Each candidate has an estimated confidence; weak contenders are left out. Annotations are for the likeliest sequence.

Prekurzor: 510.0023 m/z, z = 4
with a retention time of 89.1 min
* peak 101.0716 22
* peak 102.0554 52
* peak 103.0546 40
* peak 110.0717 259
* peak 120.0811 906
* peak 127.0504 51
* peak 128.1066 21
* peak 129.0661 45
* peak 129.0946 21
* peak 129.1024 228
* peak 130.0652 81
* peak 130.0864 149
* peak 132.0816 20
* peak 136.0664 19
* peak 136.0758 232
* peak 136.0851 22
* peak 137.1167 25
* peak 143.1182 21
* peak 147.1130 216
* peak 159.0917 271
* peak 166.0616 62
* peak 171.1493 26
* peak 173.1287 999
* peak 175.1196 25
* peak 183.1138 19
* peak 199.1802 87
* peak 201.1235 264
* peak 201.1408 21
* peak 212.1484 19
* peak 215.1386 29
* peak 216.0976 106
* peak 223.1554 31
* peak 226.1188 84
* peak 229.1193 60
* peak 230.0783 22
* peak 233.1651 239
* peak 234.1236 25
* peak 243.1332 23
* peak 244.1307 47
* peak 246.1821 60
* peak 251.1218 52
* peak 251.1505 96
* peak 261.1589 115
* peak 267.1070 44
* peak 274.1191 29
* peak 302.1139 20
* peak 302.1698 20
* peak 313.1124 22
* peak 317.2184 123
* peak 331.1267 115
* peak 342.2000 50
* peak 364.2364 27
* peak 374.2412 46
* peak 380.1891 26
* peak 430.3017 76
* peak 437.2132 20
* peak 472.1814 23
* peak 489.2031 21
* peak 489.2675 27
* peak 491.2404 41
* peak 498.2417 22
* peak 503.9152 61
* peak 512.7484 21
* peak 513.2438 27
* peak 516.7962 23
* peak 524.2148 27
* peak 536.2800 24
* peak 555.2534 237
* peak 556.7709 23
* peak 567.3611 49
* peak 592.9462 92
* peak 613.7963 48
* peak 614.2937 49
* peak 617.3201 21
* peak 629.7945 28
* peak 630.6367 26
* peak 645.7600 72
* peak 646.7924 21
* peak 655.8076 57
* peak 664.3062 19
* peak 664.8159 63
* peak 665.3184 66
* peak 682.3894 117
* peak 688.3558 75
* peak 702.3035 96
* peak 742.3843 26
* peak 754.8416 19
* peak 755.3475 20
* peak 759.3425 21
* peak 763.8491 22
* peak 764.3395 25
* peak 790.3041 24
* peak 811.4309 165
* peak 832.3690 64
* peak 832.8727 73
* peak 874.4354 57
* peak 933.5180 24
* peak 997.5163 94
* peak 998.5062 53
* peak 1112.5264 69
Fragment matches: imm Q = 101.0716 | imm E = 102.0554 | imm H = 110.0717 | imm F = 120.0811 | y1-H2O = 129.1024 | y1-NH3 = 130.0864 | y1 = 147.1130 | imm W = 159.0917 | a2 = 233.1651 | y2-NH3 = 244.1307 | b2 = 261.1589 | b3 = 374.2412 | internal IHE = 380.1891 | y4 = 489.2675 | b13 3+ = 555.2534 | b14 3+ = 592.9462 | y5 = 617.3201 | y15 3+ = 630.6367 | y6 = 688.3558 | y12-H2O 2+ = 754.8416 | y12-H2O 2+ M+1 = 755.3475 | y12 2+ = 763.8491 | b13 2+ = 832.3690 | b13 2+ M+1 = 832.8727 | y7 = 874.4354
Best candidate: FLIHEQQ(deam)EHWAQDLNK
Est. probability: 50%
Other contenders: FLIHEQ(deam)QEHWAQDLNK [45%]
Positional isomers that this scan does not fully resolve.
Organism: Homo sapiens | Measured neutral mass: 2035.980 Da

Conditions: The sample material stems from Homo sapiens. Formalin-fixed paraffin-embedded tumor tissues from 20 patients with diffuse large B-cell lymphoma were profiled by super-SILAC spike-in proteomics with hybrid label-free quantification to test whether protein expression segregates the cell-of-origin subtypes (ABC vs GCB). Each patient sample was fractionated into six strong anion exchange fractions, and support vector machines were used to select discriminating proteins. Sample conditions: material: formalin-fixed paraffin-embedded tumor tissue; clinical group: diffuse large B-cell lymphoma; mixed: patient tumor and super-SILAC cell line standard; extract: tryptic peptides, strong anion exchange fractionation. The digesting enzyme was trypsin. The peptide ions were fragmented by HCD.